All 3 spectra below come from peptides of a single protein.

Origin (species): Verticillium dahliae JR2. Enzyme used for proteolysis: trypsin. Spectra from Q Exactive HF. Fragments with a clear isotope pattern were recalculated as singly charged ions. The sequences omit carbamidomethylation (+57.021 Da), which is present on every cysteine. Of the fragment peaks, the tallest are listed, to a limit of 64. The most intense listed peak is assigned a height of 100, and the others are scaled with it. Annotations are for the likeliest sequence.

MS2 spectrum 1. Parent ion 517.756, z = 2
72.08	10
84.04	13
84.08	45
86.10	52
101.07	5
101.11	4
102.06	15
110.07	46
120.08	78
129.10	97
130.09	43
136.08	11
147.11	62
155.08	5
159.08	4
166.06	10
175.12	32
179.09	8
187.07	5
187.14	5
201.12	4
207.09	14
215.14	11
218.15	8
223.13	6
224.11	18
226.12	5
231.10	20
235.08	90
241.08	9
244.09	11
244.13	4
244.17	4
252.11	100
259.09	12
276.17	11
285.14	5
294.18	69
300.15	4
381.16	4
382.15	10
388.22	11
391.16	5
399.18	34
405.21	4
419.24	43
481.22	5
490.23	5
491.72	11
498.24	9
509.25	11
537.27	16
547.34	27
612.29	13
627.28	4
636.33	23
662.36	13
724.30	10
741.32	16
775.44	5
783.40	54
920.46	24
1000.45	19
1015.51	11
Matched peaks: 252.11 is b2, 129.10 is y1-18, 235.08 is b2-17, 120.08 is Imm-F, 294.18 is y2, 147.11 is y1, 783.40 is y6, 110.07 is Imm-H, 84.08 is Imm-K-17, 130.09 is y1-17, 399.18 is b3, 920.46 is y7, 636.33 is y5, 224.11 is a2, 537.27 is y4, 741.32 is b6, 102.06 is Imm-E, 84.04 is Imm-E-18, 612.29 is b5, 509.25 is prec-17^2+, 244.09 is internal NE, 276.17 is y2-18, 382.15 is b3-17, 72.08 is Imm-V, 724.30 is b6-17, 498.24 is b4, 285.14 is internal HF, 490.23 is internal FVNE, 391.16 is internal NEF, 481.22 is b4-17, 405.21 is y3-18, 101.11 is Imm-K, 381.16 is b3-18
Best match: NHFVNEFK
Est. probability: 0.99
Not ruled out: none in contention

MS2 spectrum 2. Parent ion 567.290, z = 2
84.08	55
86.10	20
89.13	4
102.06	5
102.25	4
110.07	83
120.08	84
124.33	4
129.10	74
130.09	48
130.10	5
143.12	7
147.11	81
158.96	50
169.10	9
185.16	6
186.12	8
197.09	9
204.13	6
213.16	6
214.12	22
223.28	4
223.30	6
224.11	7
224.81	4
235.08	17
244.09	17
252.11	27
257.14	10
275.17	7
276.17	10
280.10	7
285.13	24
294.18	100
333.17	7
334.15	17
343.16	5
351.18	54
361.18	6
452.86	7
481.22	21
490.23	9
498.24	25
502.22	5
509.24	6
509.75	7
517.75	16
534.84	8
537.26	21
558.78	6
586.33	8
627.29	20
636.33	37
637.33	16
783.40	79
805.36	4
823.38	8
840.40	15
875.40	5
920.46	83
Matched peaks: 294.18 is y2, 120.08 is Imm-F, 920.46 is y7, 110.07 is Imm-H, 147.11 is y1, 783.40 is y6, 129.10 is y1-18, 84.08 is Imm-K-17, 351.18 is b3, 130.09 is y1-17, 636.33 is y5, 252.11 is internal NH, 498.24 is b4, 285.13 is internal HF, 214.12 is b2, 481.22 is b4-17, 537.26 is y4, 334.15 is b3-17, 244.09 is internal NE, 517.75 is y8^2+, 840.40 is b7, 257.14 is internal HF-28, 276.17 is y2-18, 197.09 is b2-17, 490.23 is internal FVNE, 823.38 is b7-17, 186.12 is a2, 224.11 is internal NH-28, 333.17 is b3-18, 361.18 is internal FVN, 509.24 is y8-17^2+, 558.78 is prec-17^2+, 343.16 is internal VNE, 102.06 is Imm-E, 130.10 is y1-18 isotope
Best match: VNHFVNEFK
Est. probability: 0.99
Not ruled out: none in contention

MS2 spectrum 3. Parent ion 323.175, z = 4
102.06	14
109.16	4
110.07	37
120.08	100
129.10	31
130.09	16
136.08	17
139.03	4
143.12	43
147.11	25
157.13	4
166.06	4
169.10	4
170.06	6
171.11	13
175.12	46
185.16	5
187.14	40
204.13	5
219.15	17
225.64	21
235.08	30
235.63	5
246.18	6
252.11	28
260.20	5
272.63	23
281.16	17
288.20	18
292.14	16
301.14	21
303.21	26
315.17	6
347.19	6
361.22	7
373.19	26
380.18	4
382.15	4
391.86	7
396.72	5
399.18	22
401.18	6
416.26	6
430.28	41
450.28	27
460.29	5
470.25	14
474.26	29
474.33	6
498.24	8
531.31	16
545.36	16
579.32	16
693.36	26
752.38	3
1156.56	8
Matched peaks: 120.08 is Imm-F, 175.12 is y1, 110.07 is Imm-H, 450.28 is y3, 303.21 is y2, 693.36 is y5, 399.18 is internal NHF, 225.64 is y3^2+, 281.16 is y4-18^2+, 579.32 is y4, 470.25 is y7^2+, 102.06 is Imm-E, 498.24 is b4, 347.19 is y5^2+, 396.72 is y6^2+
Best match: VNHFVNEFKR
Est. probability: 0.99
Not ruled out: none in contention

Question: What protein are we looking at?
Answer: Hsp70-like protein (BJF96_g302, A0A2J8E5I6).

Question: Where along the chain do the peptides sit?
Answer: VNHFVNEFK (239-247), VNHFVNEFKR (239-248), NHFVNEFK (240-247).

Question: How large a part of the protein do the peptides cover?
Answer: 2%, that is 10 of 651 residues.